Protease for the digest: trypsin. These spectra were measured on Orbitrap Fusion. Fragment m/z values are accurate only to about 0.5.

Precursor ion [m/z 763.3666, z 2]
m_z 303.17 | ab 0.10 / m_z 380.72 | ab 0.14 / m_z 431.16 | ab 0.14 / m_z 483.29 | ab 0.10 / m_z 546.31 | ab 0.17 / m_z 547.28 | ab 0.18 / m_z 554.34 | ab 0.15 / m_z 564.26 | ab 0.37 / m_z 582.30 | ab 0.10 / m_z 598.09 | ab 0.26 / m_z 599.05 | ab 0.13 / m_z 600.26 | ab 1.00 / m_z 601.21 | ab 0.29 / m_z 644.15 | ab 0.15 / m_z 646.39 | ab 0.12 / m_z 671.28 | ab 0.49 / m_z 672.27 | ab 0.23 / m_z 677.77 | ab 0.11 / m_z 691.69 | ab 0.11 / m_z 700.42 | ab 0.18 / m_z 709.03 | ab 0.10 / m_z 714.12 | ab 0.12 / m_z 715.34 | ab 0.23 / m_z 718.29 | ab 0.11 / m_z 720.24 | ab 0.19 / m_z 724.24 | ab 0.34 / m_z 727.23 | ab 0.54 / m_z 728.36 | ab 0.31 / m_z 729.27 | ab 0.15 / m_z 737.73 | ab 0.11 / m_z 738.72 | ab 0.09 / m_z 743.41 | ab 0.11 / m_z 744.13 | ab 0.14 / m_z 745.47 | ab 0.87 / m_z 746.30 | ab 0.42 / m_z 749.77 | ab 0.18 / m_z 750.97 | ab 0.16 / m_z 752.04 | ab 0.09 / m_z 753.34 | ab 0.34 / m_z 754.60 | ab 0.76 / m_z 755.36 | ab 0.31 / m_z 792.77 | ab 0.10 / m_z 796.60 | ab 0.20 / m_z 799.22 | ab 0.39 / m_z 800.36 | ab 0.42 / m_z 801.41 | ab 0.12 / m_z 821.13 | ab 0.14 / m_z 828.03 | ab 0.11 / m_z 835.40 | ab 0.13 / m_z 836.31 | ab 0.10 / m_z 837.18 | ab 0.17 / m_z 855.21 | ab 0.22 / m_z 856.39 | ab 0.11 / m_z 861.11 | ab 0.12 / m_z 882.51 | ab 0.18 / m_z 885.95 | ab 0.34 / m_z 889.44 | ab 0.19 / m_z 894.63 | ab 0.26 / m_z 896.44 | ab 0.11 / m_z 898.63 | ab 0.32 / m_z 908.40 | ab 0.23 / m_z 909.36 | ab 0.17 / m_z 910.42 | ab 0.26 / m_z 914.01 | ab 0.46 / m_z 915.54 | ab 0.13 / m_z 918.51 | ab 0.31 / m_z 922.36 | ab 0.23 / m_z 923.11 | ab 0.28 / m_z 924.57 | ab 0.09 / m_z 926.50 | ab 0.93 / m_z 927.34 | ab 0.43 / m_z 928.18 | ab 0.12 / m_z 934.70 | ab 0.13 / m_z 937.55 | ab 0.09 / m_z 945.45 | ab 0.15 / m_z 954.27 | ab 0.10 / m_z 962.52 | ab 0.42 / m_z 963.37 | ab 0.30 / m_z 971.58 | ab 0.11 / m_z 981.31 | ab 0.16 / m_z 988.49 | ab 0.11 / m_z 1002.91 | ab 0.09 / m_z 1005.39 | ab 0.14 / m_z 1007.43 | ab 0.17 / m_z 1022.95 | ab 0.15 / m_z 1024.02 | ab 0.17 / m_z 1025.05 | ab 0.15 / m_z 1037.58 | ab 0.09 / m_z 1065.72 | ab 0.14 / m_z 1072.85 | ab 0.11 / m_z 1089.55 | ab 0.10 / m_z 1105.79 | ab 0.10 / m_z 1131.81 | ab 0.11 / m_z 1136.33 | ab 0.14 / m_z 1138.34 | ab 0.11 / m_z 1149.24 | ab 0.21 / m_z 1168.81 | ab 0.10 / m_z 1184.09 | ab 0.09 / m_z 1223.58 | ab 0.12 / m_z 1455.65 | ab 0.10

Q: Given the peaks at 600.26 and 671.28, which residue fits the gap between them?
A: gap=71.02; residue=alanine (A); residue mass=71.04

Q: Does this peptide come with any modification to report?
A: No modification to report.

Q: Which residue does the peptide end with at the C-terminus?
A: The residue is arginine (R).

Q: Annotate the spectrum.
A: 303.17 is y_2 +QR, 600.26 is y_5 +PAE, 671.28 is y_6 +A, 799.22 is y_7 +Q, 962.52 is y_8 +Y, 646.39 is y_11^2 +DTL, 564.26 is b_5, 727.23 is b_6 +Y, 855.21 is b_7 +Q, 926.50 is b_8 +A, 1223.58 is b_11 +PAE, 582.30 is y_5-18, 546.31 is b_5-18, 908.40 is b_8-18, 1005.39 is b_9-18, 754.60 is p-18^2, 601.21 is y_5 M+1, 672.27 is y_6 M+1, 728.36 is b_6 M+1, 856.39 is b_7 M+1, 927.34 is b_8 M+1, 963.37 is y_8 M+1

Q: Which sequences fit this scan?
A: {"AYDTLYQAPAEQR": 0.99}

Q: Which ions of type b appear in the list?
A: b5, b6, b7, b8 and b11.

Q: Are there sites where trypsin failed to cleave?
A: There are none.